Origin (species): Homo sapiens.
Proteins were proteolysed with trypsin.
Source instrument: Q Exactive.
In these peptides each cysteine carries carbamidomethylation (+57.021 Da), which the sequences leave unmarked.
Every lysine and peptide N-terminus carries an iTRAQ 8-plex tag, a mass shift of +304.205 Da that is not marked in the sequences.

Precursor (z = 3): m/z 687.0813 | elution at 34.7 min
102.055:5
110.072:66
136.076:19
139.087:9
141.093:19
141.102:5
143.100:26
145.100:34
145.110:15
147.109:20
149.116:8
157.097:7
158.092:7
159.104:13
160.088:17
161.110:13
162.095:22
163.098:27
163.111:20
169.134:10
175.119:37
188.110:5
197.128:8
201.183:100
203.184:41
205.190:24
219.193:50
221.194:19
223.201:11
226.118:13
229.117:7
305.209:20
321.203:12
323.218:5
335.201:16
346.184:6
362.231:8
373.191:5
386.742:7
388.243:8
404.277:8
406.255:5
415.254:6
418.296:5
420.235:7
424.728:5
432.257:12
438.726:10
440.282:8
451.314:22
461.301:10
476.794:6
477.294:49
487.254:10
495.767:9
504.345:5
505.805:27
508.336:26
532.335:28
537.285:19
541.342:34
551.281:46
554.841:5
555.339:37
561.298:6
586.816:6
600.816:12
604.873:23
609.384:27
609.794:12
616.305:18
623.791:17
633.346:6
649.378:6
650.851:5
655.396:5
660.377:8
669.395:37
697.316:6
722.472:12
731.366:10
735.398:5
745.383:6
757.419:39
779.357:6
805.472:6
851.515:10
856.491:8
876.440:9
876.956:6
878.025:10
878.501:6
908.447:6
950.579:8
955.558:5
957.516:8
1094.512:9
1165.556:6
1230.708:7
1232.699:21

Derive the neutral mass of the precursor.
Subtract 1.00728 from the m/z and multiply the result by 3: 2058.222 Da.

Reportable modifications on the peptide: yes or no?
None.

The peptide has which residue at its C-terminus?
Lysine, written K.

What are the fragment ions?
y1 (451.314), y2 (508.336), y3 (609.384), y4 (722.472), y5 (851.515), y6 (950.579), b1 (406.255), b3 2+ (477.294), b4 2+ (505.805), b5 2+ (555.339), b6 2+ (604.873), b7 2+ (669.395), imm E (102.055), tag ion (305.209)

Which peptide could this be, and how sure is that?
{"TKDGVVEITGK": 0.90}

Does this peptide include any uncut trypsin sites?
Cleavage was missed after K2, for a total of 1.

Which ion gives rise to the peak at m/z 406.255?
The peak at m/z 406.255 belongs to b1, i.e. the first residue (T), charge 1+.